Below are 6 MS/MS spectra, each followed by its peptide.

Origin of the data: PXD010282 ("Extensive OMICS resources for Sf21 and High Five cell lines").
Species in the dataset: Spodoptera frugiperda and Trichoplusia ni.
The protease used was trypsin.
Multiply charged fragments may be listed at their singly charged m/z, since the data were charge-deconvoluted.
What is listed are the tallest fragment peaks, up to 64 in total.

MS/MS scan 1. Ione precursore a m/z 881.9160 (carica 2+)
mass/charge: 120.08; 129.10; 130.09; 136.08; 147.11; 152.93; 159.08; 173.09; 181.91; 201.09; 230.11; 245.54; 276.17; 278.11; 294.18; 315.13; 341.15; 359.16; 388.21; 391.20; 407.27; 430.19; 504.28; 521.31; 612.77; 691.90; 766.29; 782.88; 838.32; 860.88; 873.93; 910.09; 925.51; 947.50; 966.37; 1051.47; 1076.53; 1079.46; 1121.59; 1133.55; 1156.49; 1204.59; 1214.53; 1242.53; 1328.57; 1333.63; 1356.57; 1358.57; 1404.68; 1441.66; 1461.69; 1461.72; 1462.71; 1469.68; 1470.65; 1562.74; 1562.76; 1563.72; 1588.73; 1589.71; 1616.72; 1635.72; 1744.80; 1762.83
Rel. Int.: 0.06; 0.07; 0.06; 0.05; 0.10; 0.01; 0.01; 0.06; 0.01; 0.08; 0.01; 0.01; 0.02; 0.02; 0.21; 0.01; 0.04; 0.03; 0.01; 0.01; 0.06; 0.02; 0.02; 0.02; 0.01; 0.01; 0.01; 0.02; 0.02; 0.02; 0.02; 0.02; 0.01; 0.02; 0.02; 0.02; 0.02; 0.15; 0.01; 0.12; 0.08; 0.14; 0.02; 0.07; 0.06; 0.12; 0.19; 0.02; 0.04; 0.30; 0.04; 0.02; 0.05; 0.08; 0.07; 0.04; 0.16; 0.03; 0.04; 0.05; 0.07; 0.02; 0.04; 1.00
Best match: AETGAEAGEGALYNLFK + a sodium ion in place of a proton (+21.982 Da) (site open)
Confidence: probable
From protein: NPC intracellular cholesterol transporter 1 isoform X1 (LOC113497190, A0A7E5VWB4)
Protein's organism: Trichoplusia ni
Precursor neutral mass: 1761.817 Da
Peak annotations: 120.08 immonium F, 129.10 y1-H2O, 130.09 y1-NH3, 136.08 immonium Y, 147.11 y1, 159.08 int. TG, 173.09 a2, 201.09 b2, 230.11 int. TGA, 276.17 y2-H2O, 278.11 int. YN, 294.18 y2, 341.15 b4-H2O, 359.16 b4, 391.20 int. LYN, 407.27 y3, 430.19 b5, 504.28 y4-NH3, 521.31 y4, 838.32 b9, 925.51 y8, 966.37 b11, 1051.47 a12, 1076.53 y9, 1079.46 b12, 1133.55 y10, 1204.59 y11, 1214.53 a13, 1242.53 b13, 1328.57 a14, 1333.63 y12, 1356.57 b14, 1404.68 y13, 1461.69 y14, 1562.74 y15, 1588.73 a16, 1616.72 b16, 1762.83 parent

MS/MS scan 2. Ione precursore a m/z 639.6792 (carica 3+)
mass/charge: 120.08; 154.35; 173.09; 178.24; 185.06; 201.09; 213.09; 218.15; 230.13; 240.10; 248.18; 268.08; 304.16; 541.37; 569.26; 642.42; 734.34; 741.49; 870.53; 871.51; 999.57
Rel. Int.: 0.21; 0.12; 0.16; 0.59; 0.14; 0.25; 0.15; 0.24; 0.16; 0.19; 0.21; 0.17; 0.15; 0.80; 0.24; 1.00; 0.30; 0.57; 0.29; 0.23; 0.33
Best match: EQVTEFIAEEVTPIIAK
Confidence: probable
Molecular formula: C87H141N19O29
Theoretical neutral mass: 1916.0143 Da
Mass error: +0.8 ppm
Bond coverage: 7 of 16
Precursor neutral mass: 1916.016 Da
Peak annotations: 120.08 immonium F, 173.09 int. AE-CO, 201.09 int. AE, 218.15 y2, 240.10 b2-H2O, 541.37 y5, 569.26 b5-H2O, 642.42 y6, 734.34 b6, 741.49 y7, 870.53 y8, 999.57 y9

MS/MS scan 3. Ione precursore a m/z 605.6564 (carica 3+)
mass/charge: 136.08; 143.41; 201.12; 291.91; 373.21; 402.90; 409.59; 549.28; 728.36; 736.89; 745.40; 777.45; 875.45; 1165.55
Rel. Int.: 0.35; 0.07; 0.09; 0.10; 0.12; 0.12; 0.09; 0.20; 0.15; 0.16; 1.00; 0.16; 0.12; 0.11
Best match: LDLPPIQYEPVLC(+57.02)TR with an M+1 precursor
Confidence: probable
Molecular formula: C82H132N20O24S
Theoretical neutral mass: 1812.9444 Da
Bond coverage: 5 of 14
From protein: Protein transport protein SEC23 (LOC113504818, A0A7E5WS01)
Protein's organism: Trichoplusia ni
Precursor neutral mass: 1813.947 Da (M+1 peak)
Peak annotations: 136.08 immonium Y, 201.12 a2, 373.21 y6^2, 549.28 y4, 728.36 y12-NH3^2, 736.89 y12^2, 745.40 y6, 777.45 b7, 1165.55 y9

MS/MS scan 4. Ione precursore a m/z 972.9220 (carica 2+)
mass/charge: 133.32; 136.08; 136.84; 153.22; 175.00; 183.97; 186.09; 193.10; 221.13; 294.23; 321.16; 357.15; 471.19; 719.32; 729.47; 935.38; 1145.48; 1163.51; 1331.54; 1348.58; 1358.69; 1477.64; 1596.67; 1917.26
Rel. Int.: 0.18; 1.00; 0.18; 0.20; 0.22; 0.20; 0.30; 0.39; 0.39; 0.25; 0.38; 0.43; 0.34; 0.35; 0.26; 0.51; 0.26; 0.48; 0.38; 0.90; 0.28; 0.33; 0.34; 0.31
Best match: GAGYTFGQDISETFNHSN
Confidence: probable
Molecular formula: C84H117N23O31
Theoretical neutral mass: 1943.8286 Da
Mass error: +0.4 ppm
Bond coverage: 8 of 17
Precursor neutral mass: 1943.829 Da
Peak annotations: 136.08 immonium Y, 186.09 b3, 357.15 y3, 471.19 y4, 719.32 y6, 935.38 y8, 1145.48 y10-H2O, 1163.51 y10, 1331.54 y12-NH3, 1348.58 y12, 1477.64 y13-H2O, 1596.67 y14

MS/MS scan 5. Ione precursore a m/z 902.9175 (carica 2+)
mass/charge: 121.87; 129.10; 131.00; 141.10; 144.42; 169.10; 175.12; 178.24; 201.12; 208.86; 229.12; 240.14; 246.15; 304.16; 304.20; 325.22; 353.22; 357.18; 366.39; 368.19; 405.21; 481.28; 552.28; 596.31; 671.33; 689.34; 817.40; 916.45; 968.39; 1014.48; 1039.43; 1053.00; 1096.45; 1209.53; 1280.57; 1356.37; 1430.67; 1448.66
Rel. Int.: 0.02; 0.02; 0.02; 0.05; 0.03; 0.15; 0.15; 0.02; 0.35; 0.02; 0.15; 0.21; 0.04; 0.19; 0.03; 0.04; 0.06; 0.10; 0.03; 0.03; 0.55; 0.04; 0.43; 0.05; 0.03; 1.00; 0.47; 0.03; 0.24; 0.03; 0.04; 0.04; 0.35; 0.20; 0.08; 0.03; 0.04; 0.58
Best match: DLQPAALGAC(+47.98)QHFTER
Confidence: probable
Molecular formula: C75H117N23O27S
Theoretical neutral mass: 1803.8210 Da
Mass error: -0.3 ppm
Bond coverage: 13 of 15
From protein: T-complex protein 1 subunit eta (LOC113507248, A0A7E5WZQ1)
Protein's organism: Trichoplusia ni
Precursor neutral mass: 1803.820 Da
Peak annotations: 141.10 int. PA-CO, 169.10 int. PA, 175.12 y1, 201.12 a2, 229.12 b2, 240.14 int. PAA, 304.16 y2, 353.22 int. PAAL, 357.18 b3, 368.19 int. QPAA, 405.21 y3, 481.28 int. PAALGA, 552.28 y4, 596.31 b6, 671.33 y5-H2O, 689.34 y5, 817.40 y6, 968.39 y7, 1039.43 y8, 1096.45 y9, 1209.53 y10, 1280.57 y11, 1448.66 y13

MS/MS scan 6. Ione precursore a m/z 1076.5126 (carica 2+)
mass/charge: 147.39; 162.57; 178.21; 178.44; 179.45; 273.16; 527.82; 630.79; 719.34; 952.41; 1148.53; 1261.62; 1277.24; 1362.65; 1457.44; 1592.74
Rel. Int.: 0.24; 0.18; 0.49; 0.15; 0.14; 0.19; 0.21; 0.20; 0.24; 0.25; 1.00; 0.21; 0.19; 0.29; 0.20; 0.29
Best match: GSVTTLDDTLSINDAGEWTR with an M+1 precursor
Confidence: probable
Molecular formula: C90H143N25O36
Theoretical neutral mass: 2150.0128 Da
Bond coverage: 5 of 19
From protein: RAB11-binding protein RELCH-like (LOC113501407, A0A7E5WCG4)
Protein's organism: Trichoplusia ni
Precursor neutral mass: 2151.011 Da (M+1 peak)
Peak annotations: 719.34 y6, 1148.53 y10, 1261.62 y11, 1362.65 y12, 1592.74 y14